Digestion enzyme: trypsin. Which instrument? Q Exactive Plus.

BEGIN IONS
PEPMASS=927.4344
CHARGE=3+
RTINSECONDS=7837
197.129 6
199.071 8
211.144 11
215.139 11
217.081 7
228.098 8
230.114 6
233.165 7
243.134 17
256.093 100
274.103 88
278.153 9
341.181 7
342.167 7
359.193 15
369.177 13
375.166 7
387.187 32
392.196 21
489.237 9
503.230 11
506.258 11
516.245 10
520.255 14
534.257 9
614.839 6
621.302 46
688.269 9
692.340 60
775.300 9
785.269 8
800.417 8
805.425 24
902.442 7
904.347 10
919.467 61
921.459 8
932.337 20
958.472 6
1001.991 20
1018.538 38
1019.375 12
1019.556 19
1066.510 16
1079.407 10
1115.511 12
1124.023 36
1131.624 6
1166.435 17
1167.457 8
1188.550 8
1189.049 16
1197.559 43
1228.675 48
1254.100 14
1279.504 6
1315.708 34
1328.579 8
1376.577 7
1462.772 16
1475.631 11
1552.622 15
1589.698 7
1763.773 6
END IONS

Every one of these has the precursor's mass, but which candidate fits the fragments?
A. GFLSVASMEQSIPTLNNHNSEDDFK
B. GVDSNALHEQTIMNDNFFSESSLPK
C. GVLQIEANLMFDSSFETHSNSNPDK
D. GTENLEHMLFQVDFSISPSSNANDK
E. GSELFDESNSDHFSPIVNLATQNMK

Choose E, GSELFDESNSDHFSPIVNLATQNMK.

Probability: 99%
Peaks accounted for: 199.071 (int(SE-18)) | 211.144 (int(PI)) | 215.139 (int(EL-28)) | 217.081 (int(SE)) | 230.114 (int(TQ)) | 243.134 (int(EL)) | 256.093 (b3-18) | 274.103 (b3) | 278.153 (y2) | 359.193 (a4) | 369.177 (b4-18) | 375.166 (y3-17) | 387.187 (b4) | 392.196 (y3) | 503.230 (y4-17) | 506.258 (a5) | 516.245 (b5-18) | 520.255 (y4) | 534.257 (b5) | 614.839 (y11(2+)) | 621.302 (y5) | 692.340 (y6) | 800.417 (y14(2+)) | 805.425 (y7) | 902.442 (y8-17) | 919.467 (y8) | 958.472 (y17(2+)) | 1001.991 (y18(2+)) | 1018.538 (y9) | 1066.510 (y19(2+)) | 1115.511 (y20-17(2+)) | 1124.023 (y20(2+)) | 1131.624 (y10) | 1188.550 (y21-18(2+)) | 1189.049 (y21-17(2+)) | 1197.559 (y21(2+)) | 1228.675 (y11) | 1254.100 (y22(2+)) | 1315.708 (y12) | 1462.772 (y13) | 1552.622 (b14)